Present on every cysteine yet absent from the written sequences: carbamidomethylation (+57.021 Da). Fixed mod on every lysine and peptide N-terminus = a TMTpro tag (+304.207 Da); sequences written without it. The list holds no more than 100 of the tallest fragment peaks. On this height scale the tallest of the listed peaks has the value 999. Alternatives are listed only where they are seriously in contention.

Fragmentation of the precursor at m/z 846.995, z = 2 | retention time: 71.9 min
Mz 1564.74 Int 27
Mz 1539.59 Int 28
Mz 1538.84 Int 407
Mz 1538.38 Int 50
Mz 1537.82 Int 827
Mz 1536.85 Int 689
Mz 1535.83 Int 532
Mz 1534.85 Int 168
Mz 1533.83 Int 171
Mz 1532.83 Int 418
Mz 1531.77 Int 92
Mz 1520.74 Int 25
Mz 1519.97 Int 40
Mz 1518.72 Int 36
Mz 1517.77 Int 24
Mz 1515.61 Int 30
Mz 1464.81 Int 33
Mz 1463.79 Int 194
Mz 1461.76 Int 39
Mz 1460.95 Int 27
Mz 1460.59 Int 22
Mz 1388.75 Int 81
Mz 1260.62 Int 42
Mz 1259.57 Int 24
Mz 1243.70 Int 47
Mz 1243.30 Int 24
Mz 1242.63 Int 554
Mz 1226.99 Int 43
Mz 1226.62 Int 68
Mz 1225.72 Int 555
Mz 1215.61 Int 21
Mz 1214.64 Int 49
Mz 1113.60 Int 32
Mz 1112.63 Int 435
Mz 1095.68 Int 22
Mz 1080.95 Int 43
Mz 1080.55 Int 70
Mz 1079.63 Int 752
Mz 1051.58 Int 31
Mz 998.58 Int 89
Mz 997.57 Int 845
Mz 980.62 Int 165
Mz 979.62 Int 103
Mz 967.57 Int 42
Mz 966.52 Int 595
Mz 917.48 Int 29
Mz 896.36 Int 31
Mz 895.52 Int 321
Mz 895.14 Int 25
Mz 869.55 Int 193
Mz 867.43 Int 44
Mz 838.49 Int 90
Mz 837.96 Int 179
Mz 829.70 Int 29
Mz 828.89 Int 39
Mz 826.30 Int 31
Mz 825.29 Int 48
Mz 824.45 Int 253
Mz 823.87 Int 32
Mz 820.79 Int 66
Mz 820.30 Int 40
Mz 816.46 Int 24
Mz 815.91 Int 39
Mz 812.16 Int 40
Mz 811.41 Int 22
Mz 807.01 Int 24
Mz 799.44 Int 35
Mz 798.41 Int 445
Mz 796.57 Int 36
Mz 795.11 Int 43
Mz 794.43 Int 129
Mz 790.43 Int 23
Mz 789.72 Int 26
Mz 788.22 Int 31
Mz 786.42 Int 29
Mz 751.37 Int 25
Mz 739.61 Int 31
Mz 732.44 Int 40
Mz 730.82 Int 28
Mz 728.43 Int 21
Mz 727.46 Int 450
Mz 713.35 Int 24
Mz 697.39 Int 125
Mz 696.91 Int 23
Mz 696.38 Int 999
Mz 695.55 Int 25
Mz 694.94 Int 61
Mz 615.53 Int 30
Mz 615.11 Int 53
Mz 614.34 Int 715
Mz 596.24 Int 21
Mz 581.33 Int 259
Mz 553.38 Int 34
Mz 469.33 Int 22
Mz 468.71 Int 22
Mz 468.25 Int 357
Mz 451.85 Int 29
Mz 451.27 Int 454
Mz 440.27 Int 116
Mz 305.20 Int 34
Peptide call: YIDQAALYK [near certain]
PTMs: only the fixed ones
Molecular formula: C67[13C]14H127N13[15N]4O21
Share of listed intensity explained: 62%
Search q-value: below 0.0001
Species: Streptomyces formicae
Precursor neutral mass: 1691.975 Da
Assigned peaks: 440.27: a1+; 451.27: y1+; 468.25: b1+; 553.38: a2+; 581.33: b2+; 614.34: y2+; 696.38: b3+; 727.46: y3+; 728.43: y3+ isotope; 798.41: y4+; 799.44: y4+ isotope; 824.45: b4+; 825.29: b4+ isotope; 837.96: precursor-H2O++; 869.55: y5+; 895.52: b5+; 896.36: b5+ isotope; 966.52: b6+; 967.57: b6+ isotope; 979.62: y6-H2O+; 980.62: y6-NH3+; 997.57: y6+; 998.58: y6+ isotope; 1051.58: a7+; 1079.63: b7+; 1080.55: b7+ isotope; 1095.68: y7-NH3+; 1112.63: y7+; 1113.60: y7+ isotope; 1214.64: a8+; 1225.72: y8+; 1226.62: y8+ isotope; 1242.63: b8+

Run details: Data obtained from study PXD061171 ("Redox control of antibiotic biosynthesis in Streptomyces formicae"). Sample from Streptomyces formicae. Recorded for this sample: material: whole-cell biomass; medium: SFM agar; time: 5 days growth. Digested with trypsin. Acquired on Orbitrap Eclipse with CID. Expect fragment mass errors of up to 0.5 m/z.